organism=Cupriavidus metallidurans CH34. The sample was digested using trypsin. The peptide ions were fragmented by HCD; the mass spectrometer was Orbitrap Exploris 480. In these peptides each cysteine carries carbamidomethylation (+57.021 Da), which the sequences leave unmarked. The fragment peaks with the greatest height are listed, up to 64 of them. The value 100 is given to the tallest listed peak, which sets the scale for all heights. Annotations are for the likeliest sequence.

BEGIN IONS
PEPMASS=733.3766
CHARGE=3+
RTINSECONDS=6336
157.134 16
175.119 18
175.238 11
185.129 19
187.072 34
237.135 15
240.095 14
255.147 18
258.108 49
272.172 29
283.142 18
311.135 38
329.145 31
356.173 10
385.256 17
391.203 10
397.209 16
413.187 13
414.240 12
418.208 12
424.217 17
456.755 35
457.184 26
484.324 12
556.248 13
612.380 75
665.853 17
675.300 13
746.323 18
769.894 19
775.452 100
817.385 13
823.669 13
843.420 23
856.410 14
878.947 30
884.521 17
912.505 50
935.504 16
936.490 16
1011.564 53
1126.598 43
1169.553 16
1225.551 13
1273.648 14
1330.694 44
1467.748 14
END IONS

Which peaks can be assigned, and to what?
175.119 -> y1; 272.172 -> y2; 385.256 -> y3; 484.324 -> y4; 612.380 -> y6; 775.452 -> y7; 912.505 -> y8; 456.755 -> y8^2; 1011.564 -> y9; 1126.598 -> y10; 1273.648 -> y11; 1330.694 -> y12; 665.853 -> y12^2; 1467.748 -> y13; 769.894 -> y14^2; 843.420 -> y15^2; 878.947 -> y16^2; 935.504 -> y17^2; 187.072 -> b2; 258.108 -> b3; 329.145 -> b4; 255.147 -> y2-17; 240.095 -> b3-18; 311.135 -> b4-18; 424.217 -> b5-18; 1169.553 -> b12-18; 157.134 -> int(AL-28); 185.129 -> int(AL); 237.135 -> int(VH); 356.173 -> int(FAH); 457.184 -> int(HGFN[Deamidated])

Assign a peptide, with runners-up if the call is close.
EGAALAFAHGFN[Deamidated]VHYGAVIPR [firm, 98%]